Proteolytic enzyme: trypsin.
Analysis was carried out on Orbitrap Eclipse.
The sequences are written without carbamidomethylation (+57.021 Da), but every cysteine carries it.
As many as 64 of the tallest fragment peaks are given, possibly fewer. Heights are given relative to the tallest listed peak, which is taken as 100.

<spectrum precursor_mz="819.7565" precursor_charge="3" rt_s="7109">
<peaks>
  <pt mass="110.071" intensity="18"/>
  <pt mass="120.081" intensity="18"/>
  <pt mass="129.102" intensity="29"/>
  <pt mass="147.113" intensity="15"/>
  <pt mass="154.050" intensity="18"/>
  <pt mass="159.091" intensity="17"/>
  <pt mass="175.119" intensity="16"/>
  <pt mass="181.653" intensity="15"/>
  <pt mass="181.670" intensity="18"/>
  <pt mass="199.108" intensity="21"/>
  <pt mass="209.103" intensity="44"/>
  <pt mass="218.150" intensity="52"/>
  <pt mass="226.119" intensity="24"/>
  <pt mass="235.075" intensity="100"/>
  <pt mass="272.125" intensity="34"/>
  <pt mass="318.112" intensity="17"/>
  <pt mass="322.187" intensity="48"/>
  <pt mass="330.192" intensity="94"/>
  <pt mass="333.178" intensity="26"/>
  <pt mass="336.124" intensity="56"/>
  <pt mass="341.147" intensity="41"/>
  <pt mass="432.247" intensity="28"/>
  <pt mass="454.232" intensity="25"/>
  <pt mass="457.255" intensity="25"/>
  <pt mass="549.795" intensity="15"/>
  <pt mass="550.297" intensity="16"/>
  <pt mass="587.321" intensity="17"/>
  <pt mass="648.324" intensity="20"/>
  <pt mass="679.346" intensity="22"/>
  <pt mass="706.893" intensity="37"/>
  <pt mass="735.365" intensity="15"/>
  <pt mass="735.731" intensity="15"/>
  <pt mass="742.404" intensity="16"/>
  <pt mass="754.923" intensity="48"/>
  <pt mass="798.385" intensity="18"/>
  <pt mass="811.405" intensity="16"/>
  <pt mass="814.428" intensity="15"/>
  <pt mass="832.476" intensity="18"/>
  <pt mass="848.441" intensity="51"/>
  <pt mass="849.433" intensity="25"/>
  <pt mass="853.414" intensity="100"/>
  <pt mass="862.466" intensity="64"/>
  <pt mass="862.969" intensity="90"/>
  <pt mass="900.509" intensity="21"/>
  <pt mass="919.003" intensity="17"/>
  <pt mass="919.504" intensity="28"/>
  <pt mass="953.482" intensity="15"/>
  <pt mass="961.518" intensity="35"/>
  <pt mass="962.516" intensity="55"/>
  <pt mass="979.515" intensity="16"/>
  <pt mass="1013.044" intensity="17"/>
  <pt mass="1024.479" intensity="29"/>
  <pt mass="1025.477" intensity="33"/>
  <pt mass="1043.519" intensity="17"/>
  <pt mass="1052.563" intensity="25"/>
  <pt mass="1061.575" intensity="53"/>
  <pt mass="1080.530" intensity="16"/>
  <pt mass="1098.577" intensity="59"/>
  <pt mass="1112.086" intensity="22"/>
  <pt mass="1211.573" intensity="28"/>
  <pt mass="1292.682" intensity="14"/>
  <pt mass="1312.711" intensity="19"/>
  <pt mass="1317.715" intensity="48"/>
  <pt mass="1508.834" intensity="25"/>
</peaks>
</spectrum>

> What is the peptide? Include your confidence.
SM(ox)TPTSLGGTPVTIHLTVTDVDAK
Posterior probability: 0.99

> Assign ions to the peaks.
y1 +K at 147.113, y2 +A at 218.150, y3 +D at 333.178, y4 +V at 432.247, y6 +TD at 648.324, y8 +TV at 848.441, y9 +L at 961.518, y10 +H at 1098.577, y10(2+) at 549.795, y12 +TI at 1312.711, y14 +PV at 1508.834, y14(2+) at 754.923, y17(2+) +GGT at 862.466, y18(2+) +L at 919.003, y19(2+) +S at 962.516, y20(2+) +T at 1013.044, y21(2+) +P at 1061.575, y22(2+) +T at 1112.086, b2 +SM(ox) at 235.075, b3 +T at 336.124, y1-H2O at 129.102, y21-H2O(2+) at 1052.563, b3-CH4SO at 272.125, b3-H2O at 318.112, int(TP) at 199.108, immonium H at 110.071, y10(2+) iso1 at 550.297, y17(2+) iso1 at 862.969, y18(2+) iso1 at 919.504

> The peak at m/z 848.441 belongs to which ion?
For m/z 848.441, the assignment is y8: the last 8 residues (TVTDVDAK), charge 1+.